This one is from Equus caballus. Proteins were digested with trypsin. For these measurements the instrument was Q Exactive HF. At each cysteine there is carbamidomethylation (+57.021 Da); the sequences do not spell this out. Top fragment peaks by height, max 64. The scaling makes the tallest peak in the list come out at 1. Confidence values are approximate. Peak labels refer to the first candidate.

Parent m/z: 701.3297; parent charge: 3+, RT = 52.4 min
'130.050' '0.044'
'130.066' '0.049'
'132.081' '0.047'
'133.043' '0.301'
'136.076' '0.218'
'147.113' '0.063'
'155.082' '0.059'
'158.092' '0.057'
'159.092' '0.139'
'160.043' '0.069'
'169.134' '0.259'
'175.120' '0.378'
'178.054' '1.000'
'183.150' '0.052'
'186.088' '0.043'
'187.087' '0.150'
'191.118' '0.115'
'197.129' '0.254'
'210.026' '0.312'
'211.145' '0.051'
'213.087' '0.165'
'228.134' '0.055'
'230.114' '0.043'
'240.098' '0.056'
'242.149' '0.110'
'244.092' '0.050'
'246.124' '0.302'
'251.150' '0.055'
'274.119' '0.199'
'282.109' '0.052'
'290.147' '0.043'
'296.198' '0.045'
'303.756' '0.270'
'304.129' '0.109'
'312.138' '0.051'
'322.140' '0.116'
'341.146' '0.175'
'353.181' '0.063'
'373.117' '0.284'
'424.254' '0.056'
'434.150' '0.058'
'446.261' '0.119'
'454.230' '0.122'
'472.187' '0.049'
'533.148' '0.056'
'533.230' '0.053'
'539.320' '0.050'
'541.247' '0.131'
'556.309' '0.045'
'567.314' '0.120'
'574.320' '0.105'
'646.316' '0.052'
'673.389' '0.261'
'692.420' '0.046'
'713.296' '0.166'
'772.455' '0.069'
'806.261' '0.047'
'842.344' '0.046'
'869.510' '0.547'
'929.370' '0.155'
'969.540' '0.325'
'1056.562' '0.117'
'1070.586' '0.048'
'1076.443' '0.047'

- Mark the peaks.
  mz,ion
147.113,y1
446.261,y4
574.320,y5
673.389,y6
772.455,y7
869.510,y8
274.119,b2
434.150,b3
806.261,b6
556.309,y5-H2O
246.124,a2
296.198,int PVV
373.117,int CPD
424.254,int PVVQ
472.187,int PDCV
533.148,int CPDC
133.043,immonium C(cam)
159.092,immonium W

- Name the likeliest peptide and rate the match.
    SWCPDCVQAEPVVQEGLK, 99%
Looks chimeric with: LPDQLPMTEFSEGDNHDR [z=3] - y1 175.120, b2 211.145, y2 290.147, b4 454.230, y4 541.247, b5 567.314, y6 713.296, y7 842.344, y8 929.370, y9 1076.443